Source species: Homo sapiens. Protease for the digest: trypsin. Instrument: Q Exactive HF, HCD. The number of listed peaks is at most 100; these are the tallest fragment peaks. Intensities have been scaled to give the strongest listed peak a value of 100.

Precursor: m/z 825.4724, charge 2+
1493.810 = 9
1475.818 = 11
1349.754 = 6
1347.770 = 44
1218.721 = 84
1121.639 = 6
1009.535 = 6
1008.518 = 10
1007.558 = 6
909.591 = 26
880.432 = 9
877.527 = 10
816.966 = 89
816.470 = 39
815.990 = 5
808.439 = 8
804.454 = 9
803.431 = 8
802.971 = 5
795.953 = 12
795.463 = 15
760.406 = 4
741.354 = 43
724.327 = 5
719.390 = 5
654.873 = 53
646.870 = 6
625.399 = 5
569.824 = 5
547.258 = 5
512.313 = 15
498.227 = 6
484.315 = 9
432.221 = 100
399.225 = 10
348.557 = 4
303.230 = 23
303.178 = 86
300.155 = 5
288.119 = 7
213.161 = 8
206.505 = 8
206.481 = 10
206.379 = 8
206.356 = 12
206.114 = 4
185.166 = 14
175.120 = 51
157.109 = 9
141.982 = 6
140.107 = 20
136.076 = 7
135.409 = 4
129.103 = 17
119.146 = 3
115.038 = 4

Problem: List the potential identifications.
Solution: IVEGILKRPPDEQR - secure, 99%

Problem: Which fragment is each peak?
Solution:
mz,ion
157.109,y(1)-H2O+
175.120,y(1)+
185.166,a(2)+
213.161,b(2)+
300.155,EGI internal
303.178,y(2)+
399.225,b(4)+
432.221,y(3)+
484.315,a(5)+
512.313,b(5)+
569.824,y(9)++
625.399,b(6)+
654.873,y(11)++
719.390,y(12)++
724.327,y(6)-NH3+
741.354,y(6)+
760.406,y(13)-NH3++
816.470,precursor-H2O++
816.966,precursor-NH3++
880.432,y(7)-NH3+
909.591,b(8)+
1007.558,y(8)-H2O+
1008.518,y(8)-NH3+
1218.721,b(11)+
1347.770,b(12)+
1475.818,b(13)+